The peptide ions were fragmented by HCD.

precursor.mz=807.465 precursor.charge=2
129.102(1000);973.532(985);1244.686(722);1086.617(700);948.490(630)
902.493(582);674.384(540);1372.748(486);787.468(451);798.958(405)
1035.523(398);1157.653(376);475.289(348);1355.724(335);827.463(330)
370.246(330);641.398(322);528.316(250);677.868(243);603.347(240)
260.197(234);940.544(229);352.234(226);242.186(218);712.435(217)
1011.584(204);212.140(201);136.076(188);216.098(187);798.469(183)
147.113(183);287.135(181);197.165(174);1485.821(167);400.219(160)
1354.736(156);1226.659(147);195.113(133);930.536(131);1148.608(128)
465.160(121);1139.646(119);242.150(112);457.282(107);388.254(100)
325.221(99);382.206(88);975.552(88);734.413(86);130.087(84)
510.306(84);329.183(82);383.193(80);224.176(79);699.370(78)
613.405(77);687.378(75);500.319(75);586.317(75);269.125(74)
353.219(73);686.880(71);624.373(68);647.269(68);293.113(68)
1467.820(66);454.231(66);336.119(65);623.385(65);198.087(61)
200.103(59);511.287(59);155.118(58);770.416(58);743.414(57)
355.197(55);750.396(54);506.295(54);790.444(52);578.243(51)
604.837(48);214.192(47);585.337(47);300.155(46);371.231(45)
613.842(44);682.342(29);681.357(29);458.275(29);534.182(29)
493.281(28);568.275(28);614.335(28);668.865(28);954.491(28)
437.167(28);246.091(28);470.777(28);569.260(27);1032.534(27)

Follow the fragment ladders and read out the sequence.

The 2+ precursor at m/z 807.465 corresponds to a neutral mass of 1612.915 Da.

In the y series, reading runs from the C-terminus and begins at water plus a proton (19.018):
y1 147.113: +128.095 = K
y2 260.197: +113.084 = L/I
y3 388.254: +128.057 = Q
y4 475.289: +87.035 = S
y5 603.347: +128.058 = Q
y6 674.384: +71.037 = A
y7 787.468: +113.084 = L/I
y8 902.493: +115.025 = D
y9 973.532: +71.039 = A
y10 1086.617: +113.085 = L/I
y11 1157.653: +71.036 = A
y12 1244.686: +87.033 = S
y13 1372.748: +128.062 = Q
y14 1485.821: +113.073 = L/I
Last y ion to whole peptide (MH+): 128.10 = K

The b ions, taken from the N-terminus, build up from a proton (1.007):
b2 242.186: +241.179 = a mass that would fit K + L/I
b3 370.246: +128.060 = Q
b4 457.282: +87.036 = S
b5 528.316: +71.034 = A
b6 641.398: +113.082 = L/I
b7 712.435: +71.037 = A
b8 827.463: +115.028 = D
b9 940.544: +113.081 = L/I
b10 1011.584: +71.040 = A
b11 1139.646: +128.062 = Q
b13 1354.736: +215.090 = a mass that would fit N + T, or Q + S
b14 1467.820: +113.084 = L/I
From the last b ion to the whole peptide (MH+ - H2O): 128.09 = K

The matched peptide is KIQSALADIAQSQLK, calculated mass 1612.915 Da. The steps do not tell L from I, so the letters chosen there are not shown by the ladders.

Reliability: almost certain, 99%
Peak assignments: 129.10 -> y(1)-18; 130.09 -> y(1)-17; 147.11 -> y(1); 198.09 -> int. QS-18; 200.10 -> int. AQ; 214.19 -> a(2); 216.10 -> int. QS; 224.18 -> b(2)-18; 242.15 -> int. IQ; 242.19 -> b(2); 260.20 -> y(2); 269.13 -> int. QSA-18; 287.14 -> int. QSA; 300.16 -> int. LAD; 329.18 -> int. IQS; 352.23 -> b(3)-18; 353.22 -> b(3)-17; 370.25 -> b(3); 371.23 -> y(3)-17; 388.25 -> y(3); 400.22 -> int. IQSA; 457.28 -> b(4); 470.78 -> b(9)(2+); 475.29 -> y(4); 500.32 -> a(5); 506.30 -> b(10)(2+); 510.31 -> b(5)-18; 511.29 -> b(5)-17; 528.32 -> b(5); 585.34 -> y(5)-18; 586.32 -> y(5)-17; 603.35 -> y(5); 604.84 -> b(12)-18(2+); 613.41 -> a(6); 613.84 -> b(12)(2+); 614.34 -> y(12)-17(2+); 623.39 -> b(6)-18; 624.37 -> b(6)-17; 641.40 -> b(6); 668.87 -> b(13)-18(2+); 674.38 -> y(6); 677.87 -> b(13)(2+); 686.88 -> y(13)(2+); 687.38 -> y(13)(2+) 13C; 712.44 -> b(7); 734.41 -> b(14)(2+); 743.41 -> y(14)(2+); 787.47 -> y(7); 798.96 -> prec-17(2+); 827.46 -> b(8); 902.49 -> y(8); 940.54 -> b(9); 973.53 -> y(9); 1011.58 -> b(10); 1086.62 -> y(10); 1139.65 -> b(11); 1157.65 -> y(11); 1244.69 -> y(12); 1354.74 -> b(13); 1355.72 -> y(13)-17; 1372.75 -> y(13); 1467.82 -> b(14); 1485.82 -> y(14)